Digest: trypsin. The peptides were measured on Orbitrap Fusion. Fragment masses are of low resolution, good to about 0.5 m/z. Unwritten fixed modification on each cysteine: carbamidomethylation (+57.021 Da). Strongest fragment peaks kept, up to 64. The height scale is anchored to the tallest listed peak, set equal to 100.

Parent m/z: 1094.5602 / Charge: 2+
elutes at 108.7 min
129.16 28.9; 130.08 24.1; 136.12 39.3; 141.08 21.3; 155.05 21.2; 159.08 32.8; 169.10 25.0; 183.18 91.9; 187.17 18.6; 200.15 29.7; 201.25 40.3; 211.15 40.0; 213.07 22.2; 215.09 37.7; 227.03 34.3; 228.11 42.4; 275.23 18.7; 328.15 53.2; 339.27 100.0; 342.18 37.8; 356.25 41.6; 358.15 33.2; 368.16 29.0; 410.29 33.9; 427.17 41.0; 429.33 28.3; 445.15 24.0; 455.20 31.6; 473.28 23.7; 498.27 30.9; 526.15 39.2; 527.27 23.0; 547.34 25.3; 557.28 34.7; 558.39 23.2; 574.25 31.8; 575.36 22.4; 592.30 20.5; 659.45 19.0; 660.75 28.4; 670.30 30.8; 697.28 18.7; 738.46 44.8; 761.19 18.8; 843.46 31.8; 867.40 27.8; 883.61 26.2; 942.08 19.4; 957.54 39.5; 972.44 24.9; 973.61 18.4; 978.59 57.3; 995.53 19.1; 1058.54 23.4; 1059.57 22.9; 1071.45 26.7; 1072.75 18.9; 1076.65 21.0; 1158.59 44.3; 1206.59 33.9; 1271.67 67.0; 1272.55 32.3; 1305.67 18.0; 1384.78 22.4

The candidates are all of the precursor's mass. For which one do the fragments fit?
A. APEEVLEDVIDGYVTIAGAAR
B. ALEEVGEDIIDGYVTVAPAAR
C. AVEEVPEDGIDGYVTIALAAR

Candidate A.

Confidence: high
Ions assigned: imm Y (136.12), a2 (141.08), b2 (169.10), y2-H2O (228.11), y4-H2O (356.25), b4 (427.17), y5 (445.15), a5 (498.27), b5 (526.15), y11²⁺ (547.34), y7 (659.45), b8 (883.61), y10 (978.59), y12 (1206.59), y13 (1305.67)